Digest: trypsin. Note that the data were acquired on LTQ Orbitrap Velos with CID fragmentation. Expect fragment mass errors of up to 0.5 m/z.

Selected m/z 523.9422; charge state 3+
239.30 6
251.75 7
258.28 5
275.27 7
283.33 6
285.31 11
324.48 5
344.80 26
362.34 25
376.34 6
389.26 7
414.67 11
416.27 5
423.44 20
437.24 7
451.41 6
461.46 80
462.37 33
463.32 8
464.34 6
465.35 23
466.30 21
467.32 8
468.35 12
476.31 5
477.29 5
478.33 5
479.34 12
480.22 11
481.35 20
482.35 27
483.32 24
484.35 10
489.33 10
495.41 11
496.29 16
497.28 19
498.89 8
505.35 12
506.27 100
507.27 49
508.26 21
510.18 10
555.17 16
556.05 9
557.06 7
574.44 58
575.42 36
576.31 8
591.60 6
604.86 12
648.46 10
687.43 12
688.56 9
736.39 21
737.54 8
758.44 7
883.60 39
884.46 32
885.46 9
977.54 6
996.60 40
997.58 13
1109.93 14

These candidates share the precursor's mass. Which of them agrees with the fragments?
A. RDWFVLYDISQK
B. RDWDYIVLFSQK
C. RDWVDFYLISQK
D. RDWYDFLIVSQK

It's D: RDWYDFLIVSQK. The matched b and y ions number 6 for A, 8 for B, 7 for C and 14 for D.

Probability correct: 0.99
Peak identities:
| m/z | ion |
|---|---|
| 461.46 | y4 |
| 574.44 | y5 |
| 996.60 | b7 |
| 883.60 | b6 |
| 462.37 | y4 isotope |
| 362.34 | y3 |
| 736.39 | b5 |
| 997.58 | b7 isotope |
| 687.43 | y6 |
| 604.86 | b9²⁺ |
| 648.46 | b10²⁺ |
| 737.54 | b5 isotope |
| 498.89 | b7²⁺ |
| 275.27 | y2 |
| 258.28 | y2-NH3 |